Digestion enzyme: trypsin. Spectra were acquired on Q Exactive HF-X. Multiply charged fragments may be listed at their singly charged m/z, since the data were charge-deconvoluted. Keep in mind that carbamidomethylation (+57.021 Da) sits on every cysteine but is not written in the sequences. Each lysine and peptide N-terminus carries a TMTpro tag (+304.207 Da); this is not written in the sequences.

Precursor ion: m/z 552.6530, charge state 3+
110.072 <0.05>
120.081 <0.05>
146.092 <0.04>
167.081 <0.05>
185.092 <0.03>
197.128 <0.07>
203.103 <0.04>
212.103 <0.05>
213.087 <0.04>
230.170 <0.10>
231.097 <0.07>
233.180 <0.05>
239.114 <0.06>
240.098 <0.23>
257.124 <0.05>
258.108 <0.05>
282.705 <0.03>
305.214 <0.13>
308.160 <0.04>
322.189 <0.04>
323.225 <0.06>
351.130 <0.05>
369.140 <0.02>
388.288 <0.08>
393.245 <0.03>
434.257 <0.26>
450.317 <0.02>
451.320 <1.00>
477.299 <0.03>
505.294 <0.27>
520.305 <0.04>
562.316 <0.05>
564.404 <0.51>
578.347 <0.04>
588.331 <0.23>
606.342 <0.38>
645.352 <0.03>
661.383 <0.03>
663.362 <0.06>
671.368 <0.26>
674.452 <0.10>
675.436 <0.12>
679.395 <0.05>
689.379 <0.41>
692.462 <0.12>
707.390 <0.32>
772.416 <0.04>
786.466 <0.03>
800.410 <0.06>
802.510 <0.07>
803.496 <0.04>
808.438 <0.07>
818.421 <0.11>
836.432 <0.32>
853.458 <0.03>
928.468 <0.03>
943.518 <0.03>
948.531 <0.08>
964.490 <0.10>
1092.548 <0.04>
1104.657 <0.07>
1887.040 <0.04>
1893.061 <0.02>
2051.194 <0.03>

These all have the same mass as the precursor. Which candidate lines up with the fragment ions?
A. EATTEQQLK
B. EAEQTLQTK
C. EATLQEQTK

It's A: EATTEQQLK. Matched b and y ions by option: 11 for A, 3 for B and 4 for C.

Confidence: 99%
Assigned peaks:
185.092	int TT-H2O
203.103	int TT
213.087	int TE-H2O
231.097	int TE
240.098	int EQ-H2O
257.124	int QQ
258.108	int EQ
282.705	y2^2
305.214	cleaved tag
434.257	b1
451.320	y1
477.299	a2
505.294	b2
564.404	y2
578.347	a3
588.331	b3-H2O
606.342	b3
674.452	y3-H2O
675.436	y3-NH3
679.395	a4
689.379	b4-H2O
692.462	y3
707.390	b4
802.510	y4-H2O
803.496	y4-NH3
808.438	a5
818.421	b5-H2O
836.432	b5
964.490	b6
1092.548	b7